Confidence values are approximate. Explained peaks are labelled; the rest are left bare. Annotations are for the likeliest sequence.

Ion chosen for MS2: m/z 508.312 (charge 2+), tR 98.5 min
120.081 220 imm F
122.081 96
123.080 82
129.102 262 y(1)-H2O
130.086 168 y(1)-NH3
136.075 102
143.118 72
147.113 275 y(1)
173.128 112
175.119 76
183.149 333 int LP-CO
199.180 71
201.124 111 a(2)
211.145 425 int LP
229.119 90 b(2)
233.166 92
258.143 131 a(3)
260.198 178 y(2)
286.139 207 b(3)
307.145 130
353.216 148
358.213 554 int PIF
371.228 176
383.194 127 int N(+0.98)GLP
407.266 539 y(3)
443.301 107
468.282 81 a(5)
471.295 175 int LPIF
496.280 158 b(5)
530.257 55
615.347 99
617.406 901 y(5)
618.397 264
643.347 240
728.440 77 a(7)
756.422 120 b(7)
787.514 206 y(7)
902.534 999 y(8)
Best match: IN(+0.98)GLPIFLK
Match probability: 99%
Mods: deamidation on N2; Theoretical neutral mass: 1014.6114 Da; Share of listed intensity explained: 77%; From protein: Beta-mannosidase (Manba, Q4FZV0); Protein positions: 345-353; Residues the ladder does not order: none

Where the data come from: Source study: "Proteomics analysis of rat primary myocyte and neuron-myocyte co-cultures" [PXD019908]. Sample organism: Rattus norvegicus. Cleaved with trypsin. Mass spectrometer used: Q Exactive.